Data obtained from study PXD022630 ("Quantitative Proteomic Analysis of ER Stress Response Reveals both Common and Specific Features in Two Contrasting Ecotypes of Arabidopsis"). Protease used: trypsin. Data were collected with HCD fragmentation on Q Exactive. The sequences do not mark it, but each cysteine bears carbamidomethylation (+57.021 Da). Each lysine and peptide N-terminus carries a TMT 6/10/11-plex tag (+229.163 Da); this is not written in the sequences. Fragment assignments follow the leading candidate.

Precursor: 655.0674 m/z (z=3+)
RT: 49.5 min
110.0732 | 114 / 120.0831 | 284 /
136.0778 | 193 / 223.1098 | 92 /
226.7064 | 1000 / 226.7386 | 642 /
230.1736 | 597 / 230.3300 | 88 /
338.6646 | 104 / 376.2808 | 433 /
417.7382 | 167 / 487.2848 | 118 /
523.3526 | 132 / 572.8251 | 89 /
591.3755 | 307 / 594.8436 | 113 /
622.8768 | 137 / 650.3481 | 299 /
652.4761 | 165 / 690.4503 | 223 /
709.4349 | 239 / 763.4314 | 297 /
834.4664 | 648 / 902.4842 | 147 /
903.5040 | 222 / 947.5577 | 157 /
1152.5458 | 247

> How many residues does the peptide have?
A total of 14 residues.

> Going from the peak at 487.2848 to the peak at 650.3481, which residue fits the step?
The observed gap, 163.0633, agrees with the residue mass of tyrosine (Y), 163.0633.

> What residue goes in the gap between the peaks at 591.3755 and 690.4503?
The gap equals 99.0748 and corresponds to valine (V), which has a residue mass of 99.0684.

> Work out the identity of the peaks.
[(376.28, "y1 +K"), (591.38, "y3 +NT"), (690.45, "y4 +V"), (487.28, "b3 +DAA"), (650.35, "b4 +Y"), (763.43, "b5 +L"), (834.47, "b6 +A"), (947.56, "b7 +L"), (136.08, "immonium Y"), (230.17, "intact tag")]

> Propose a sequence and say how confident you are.
DAAYLALLNVVNTK 0.99

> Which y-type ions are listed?
y1, y3 and y4.

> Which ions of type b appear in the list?
b3, b4, b5, b6 and b7.